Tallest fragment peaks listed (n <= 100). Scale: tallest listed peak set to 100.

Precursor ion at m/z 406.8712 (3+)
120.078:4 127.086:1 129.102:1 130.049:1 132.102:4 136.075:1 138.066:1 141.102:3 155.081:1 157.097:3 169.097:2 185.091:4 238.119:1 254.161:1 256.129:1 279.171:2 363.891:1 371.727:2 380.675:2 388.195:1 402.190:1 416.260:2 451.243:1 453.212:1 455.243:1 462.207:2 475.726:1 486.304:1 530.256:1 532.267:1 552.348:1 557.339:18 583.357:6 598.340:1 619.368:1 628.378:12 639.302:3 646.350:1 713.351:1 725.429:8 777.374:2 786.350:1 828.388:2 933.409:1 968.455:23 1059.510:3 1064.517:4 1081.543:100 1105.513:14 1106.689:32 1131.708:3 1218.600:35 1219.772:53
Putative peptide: HPRDDRYFL
Est. probability: 99%
PTMs: none; Chemical formula: C55H79N17O15; Calculated mass: 1217.5942 Da; Precursor mass error: -2.0 ppm; Share of listed intensity explained: 42%; Protein match: WD repeat-containing protein 44 (WDR44, Q5JSH3); Protein's organism: Homo sapiens; Neutral mass: 1217.592 Da; Residues the ladder does not order: P2-R3
Fragment ions:
ion	m/z
y8+	1081.543
precursor+	1218.600
y8-NH3+	1064.517
imm. F	120.078
y1+	132.102
b6+	777.374
y6+	828.388
b6-NH3++	380.675
y2+	279.171
b7-NH3++	462.207
imm. Y	136.075
y4+	598.340
y8-H2O++	532.267

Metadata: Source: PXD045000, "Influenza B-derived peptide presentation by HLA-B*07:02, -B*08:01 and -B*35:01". Species: Homo sapiens. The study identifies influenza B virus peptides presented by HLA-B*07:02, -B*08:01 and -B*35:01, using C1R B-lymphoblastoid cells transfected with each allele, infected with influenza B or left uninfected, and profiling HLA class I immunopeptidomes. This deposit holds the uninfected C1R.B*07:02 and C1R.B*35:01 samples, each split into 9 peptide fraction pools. Recorded for this sample: strain: C1R.B*07:02; material: B-lymphoblastoid cells; genotype: transfected with HLA-B*07:02; treatment: uninfected; extract: HLA class I peptides immunopurified with W6/32 antibody; fraction: pool 8. The peptides were not produced by a protease digestion step. Data acquired on Q Exactive.